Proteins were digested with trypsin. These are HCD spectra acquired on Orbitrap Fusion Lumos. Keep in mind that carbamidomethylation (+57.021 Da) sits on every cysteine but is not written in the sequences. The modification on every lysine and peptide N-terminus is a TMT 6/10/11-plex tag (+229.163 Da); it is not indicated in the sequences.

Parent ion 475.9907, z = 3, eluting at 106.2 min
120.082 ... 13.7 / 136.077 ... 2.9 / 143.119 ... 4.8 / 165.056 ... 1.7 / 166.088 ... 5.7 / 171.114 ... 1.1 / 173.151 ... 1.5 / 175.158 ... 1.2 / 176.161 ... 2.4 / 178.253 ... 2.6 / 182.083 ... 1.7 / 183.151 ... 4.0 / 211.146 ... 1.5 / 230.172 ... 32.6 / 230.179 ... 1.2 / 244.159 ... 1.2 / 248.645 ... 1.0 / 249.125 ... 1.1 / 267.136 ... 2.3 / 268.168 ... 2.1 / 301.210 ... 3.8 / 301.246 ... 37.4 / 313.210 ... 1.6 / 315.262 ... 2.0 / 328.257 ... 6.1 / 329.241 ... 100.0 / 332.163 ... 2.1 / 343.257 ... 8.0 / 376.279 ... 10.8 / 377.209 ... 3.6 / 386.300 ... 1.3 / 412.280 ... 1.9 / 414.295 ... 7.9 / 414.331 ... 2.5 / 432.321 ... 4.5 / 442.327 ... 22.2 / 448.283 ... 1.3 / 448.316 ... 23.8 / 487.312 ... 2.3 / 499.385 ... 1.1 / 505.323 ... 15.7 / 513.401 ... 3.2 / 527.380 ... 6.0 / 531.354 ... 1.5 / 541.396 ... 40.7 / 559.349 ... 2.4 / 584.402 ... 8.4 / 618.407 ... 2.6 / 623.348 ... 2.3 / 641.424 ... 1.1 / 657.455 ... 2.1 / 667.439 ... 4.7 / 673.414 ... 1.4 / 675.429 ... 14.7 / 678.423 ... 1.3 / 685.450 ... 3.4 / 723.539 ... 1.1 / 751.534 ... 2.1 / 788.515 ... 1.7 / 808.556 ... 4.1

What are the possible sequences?
LVVPIGLEK
Assignment confidence: near certain

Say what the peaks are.
m/z 230.172: tag ion
m/z 244.159: y2-H2O(2+)
m/z 268.168: int. PIG
m/z 315.262: a1
m/z 343.257: b1
m/z 376.279: y1
m/z 414.331: a2
m/z 442.327: b2
m/z 487.312: y2-H2O
m/z 505.323: y2
m/z 513.401: a3
m/z 541.396: b3
m/z 618.407: y3
m/z 675.429: y4
m/z 723.539: a5
m/z 751.534: b5
m/z 788.515: y5
m/z 808.556: b6

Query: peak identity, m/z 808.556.
At m/z 808.556: b6, corresponding to the first 6 residues (LVVPIG), charge 1+.